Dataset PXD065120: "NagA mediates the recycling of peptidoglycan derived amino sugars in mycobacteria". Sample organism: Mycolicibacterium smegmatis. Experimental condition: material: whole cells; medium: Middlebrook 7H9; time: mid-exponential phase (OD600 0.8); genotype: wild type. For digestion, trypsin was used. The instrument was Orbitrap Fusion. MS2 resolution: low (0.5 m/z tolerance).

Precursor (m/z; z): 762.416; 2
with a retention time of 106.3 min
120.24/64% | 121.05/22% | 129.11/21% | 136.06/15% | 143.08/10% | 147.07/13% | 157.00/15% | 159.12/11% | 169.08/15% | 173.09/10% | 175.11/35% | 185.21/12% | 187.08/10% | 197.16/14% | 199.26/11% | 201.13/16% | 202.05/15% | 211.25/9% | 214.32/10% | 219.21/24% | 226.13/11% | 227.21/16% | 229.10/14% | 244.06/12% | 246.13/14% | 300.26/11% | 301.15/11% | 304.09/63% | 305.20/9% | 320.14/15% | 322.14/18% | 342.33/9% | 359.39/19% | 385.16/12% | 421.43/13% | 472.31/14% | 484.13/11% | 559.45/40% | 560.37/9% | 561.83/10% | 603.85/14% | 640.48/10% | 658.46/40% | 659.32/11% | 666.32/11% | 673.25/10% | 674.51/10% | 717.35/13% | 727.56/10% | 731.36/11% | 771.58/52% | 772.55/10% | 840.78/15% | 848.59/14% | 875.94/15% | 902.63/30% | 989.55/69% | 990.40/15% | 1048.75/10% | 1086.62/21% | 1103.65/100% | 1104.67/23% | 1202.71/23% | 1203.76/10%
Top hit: SSFVNSMLVSLLAR
Chance of being right: 0.99
Runners-up: n/a
Matched intensity: 58%; Measured neutral mass: 1522.817 Da; Residues whose order the peaks leave open: S1-F3, A13-R14
Marked peaks: Imm-F at 120.24, a2+ at 147.07, b2-H2O+ at 157.00, y1+ or b2+ at 175.11, y2+ at 246.13, b3-H2O+ at 304.09, b3+ at 322.14, y3+ at 359.39, y4+ at 472.31, y5+ at 559.45, y5+ iso1 at 560.37, y6-H2O+ at 640.48, y6+ at 658.46, y6+ iso1 at 659.32, y7+ at 771.58, y7+ iso1 at 772.55, y8+ at 902.63, y9+ at 989.55, y9+ iso1 at 990.40, y10-NH3+ at 1086.62, y10+ at 1103.65, y10+ iso1 at 1104.67, y11+ at 1202.71, y11+ iso1 at 1203.76